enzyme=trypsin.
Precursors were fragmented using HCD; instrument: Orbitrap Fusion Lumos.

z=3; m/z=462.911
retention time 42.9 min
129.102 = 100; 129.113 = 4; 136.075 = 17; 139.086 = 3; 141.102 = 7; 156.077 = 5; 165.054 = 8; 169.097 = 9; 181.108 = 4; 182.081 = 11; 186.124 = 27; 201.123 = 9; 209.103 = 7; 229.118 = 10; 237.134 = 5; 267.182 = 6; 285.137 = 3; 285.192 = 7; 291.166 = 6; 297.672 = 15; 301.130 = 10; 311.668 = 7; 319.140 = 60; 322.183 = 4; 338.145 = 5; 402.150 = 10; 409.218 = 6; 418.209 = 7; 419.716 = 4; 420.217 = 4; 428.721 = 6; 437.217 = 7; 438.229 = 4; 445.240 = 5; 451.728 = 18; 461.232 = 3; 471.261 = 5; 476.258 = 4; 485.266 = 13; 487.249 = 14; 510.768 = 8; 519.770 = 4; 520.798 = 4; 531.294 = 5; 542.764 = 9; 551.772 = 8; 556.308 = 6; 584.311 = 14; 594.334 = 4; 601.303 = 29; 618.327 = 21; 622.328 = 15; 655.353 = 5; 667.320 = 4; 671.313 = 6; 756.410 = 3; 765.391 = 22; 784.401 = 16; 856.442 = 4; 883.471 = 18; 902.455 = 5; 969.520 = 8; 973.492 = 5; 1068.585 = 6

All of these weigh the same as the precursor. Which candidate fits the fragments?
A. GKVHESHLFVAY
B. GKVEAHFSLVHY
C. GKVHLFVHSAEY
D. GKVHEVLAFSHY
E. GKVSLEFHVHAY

Choice B, GKVEAHFSLVHY.

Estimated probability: 99%
Peak identities: imm(Y) (136.075); b2-NH3+ (169.097); AH-CO internal (181.108); y1+ (182.081); b2+ (186.124); SL internal (201.123); AH internal (209.103); VE internal (229.118); VH internal (237.134); b3-H2O+ (267.182); HF internal (285.137); b3+ (285.192); y2-H2O+ (301.130); b6++ (311.668); y2+ (319.140); EAH internal (338.145); y3+ (418.209); b8-H2O++ (419.716); b8++ (428.721); VEAH internal (437.217); y7++ (451.728); b9-H2O++ (476.258); b5+ (485.266); y8++ (487.249); y4+ (531.294); y9-H2O++ (542.764); y9++ (551.772); a6+ (594.334); y10++ (601.303); y5+ (618.327); b6+ (622.328); y6+ (765.391); b8+ (856.442); y7+ (902.455); b9+ (969.520); y8+ (973.492); b10+ (1068.585)